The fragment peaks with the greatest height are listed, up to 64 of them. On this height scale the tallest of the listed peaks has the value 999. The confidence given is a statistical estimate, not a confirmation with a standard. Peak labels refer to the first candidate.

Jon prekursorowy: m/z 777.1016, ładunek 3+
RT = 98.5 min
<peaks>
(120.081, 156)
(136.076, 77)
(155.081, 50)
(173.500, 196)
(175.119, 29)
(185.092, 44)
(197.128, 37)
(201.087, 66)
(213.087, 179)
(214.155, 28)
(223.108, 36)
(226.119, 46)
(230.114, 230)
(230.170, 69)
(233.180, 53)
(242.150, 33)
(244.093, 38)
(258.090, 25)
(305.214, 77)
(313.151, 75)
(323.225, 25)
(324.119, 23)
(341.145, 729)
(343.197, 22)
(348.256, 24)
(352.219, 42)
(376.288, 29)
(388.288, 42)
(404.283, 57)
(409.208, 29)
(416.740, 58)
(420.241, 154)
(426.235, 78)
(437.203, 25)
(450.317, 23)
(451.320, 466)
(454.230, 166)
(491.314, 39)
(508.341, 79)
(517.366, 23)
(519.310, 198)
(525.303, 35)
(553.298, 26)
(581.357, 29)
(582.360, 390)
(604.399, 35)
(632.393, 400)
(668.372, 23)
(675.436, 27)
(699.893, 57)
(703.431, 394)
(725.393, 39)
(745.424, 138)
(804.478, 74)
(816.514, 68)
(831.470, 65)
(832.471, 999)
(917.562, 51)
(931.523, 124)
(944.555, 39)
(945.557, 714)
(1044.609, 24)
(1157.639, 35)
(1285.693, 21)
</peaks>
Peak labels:
- imm(Y), 136.076
- internal PD-CO, 185.092
- internal AE, 201.087
- internal PD, 213.087
- internal QL-CO, 214.155
- internal QL, 242.150
- internal DQ, 244.093
- intact tag, 305.214
- internal PDQ, 341.145
- b1, 420.241
- y1, 451.320
- internal IPDQ, 454.230
- a2, 491.314
- b2, 519.310
- internal PDQLV, 553.298
- y2, 582.360
- a3, 604.399
- b3, 632.393
- a4, 675.436
- b4, 703.431
- y3, 745.424
- a5, 804.478
- b5, 832.471
- a6, 917.562
- y5, 931.523
- b6, 945.557
- y6, 1044.609
- b8, 1157.639
- b9, 1285.693
Shortlist:
#1 (tmtpro)-DVLAEIPDQLVSYMK(tmtpro) (confidence 99%)
Modified residues: a TMTpro tag on the N-terminus and a TMTpro tag on K15; Molecular formula: C93[13C]14H175N19[15N]4O31S; Monoisotopic mass: 2328.2896 Da; Precursor error: -2.9 ppm; Explained intensity: 75%; Bonds covered: 12 of 14; Protein's organism: Rattus norvegicus; Observed mass: 2328.283 Da; Order taken from the database: P7-D8, V11-S12

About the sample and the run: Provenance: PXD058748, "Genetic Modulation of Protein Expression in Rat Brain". The sample is from Rattus norvegicus. Cleaved with trypsin. The peptide ions were fragmented by HCD; the mass spectrometer was Orbitrap Fusion.